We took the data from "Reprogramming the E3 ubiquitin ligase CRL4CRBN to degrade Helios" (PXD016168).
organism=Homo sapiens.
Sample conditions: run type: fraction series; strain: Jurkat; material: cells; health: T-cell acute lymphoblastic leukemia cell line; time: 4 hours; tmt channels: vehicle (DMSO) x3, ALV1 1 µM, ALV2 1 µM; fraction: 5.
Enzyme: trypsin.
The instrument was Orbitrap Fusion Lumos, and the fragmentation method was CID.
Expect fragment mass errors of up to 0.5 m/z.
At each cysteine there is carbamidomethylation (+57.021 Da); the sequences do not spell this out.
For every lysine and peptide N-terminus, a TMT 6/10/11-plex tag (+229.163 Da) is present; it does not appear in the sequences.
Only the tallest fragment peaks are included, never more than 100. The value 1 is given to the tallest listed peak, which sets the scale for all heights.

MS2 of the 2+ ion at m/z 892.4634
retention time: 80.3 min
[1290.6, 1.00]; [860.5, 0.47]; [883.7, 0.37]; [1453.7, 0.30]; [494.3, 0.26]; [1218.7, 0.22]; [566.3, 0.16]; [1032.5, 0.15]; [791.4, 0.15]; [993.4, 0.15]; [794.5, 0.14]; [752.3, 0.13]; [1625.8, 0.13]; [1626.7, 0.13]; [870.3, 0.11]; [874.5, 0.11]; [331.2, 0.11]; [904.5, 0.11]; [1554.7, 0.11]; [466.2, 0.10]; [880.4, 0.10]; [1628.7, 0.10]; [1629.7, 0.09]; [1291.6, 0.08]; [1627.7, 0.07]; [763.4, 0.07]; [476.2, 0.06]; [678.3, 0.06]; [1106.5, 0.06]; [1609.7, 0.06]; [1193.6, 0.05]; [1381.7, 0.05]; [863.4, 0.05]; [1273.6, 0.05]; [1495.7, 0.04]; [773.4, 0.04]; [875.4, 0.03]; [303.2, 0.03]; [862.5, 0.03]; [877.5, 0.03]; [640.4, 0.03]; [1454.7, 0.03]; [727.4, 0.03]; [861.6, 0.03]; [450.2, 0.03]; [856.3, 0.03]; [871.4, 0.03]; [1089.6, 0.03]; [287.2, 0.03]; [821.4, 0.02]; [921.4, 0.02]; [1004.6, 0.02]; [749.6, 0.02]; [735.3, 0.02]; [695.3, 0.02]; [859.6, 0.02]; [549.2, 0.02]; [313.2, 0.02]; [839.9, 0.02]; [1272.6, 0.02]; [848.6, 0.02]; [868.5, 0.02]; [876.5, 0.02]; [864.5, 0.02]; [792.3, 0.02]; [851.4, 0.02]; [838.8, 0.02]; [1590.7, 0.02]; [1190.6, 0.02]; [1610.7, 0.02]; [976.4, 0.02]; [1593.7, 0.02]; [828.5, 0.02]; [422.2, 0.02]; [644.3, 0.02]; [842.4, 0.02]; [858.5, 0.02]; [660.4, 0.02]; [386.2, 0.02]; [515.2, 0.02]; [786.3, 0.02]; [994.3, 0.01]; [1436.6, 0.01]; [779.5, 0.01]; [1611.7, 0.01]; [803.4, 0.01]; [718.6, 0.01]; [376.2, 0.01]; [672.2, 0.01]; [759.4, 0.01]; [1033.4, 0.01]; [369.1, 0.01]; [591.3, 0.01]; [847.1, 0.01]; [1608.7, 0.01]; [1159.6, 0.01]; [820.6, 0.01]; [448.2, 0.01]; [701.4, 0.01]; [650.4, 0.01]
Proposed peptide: TYPSLLQGEYNNR - 99%
PTMs: only the fixed ones; Monoisotopic mass: 1782.9104 Da; Precursor mass error: +1.1 ppm; Bond coverage: 12 of 12; Source protein: Cytoskeleton-associated protein 2-like (CKAP2L, Q8IYA6); Location: 335-347
Peak assignments: 566.3 -> y4; 695.3 -> y5; 752.3 -> y6; 880.4 -> y7; 993.4 -> y8; 1106.5 -> y9; 1193.6 -> y10; 1290.6 -> y11; 1453.7 -> y12; 727.4 -> y12++; 331.2 -> b1; 494.3 -> b2; 678.3 -> b4; 791.4 -> b5; 904.5 -> b6; 1032.5 -> b7; 1089.6 -> b8; 1218.7 -> b9; 1381.7 -> b10; 1495.7 -> b11; 1609.7 -> b12; 549.2 -> y4-NH3; 735.3 -> y6-NH3; 862.5 -> y7-H2O; 863.4 -> y7-NH3; 1272.6 -> y11-H2O; 1273.6 -> y11-NH3; 476.2 -> b2-H2O; 773.4 -> b5-H2O; 303.2 -> a1; 466.2 -> a2; 763.4 -> a5; 1004.6 -> a7; 883.7 -> precursor-H2O++; 792.3 -> b5 M+1; 864.5 -> y7-NH3 M+1; 994.3 -> y8 M+1; 1033.4 -> b7 M+1; 1291.6 -> y11 M+1; 1454.7 -> y12 M+1; 1610.7 -> b12 M+1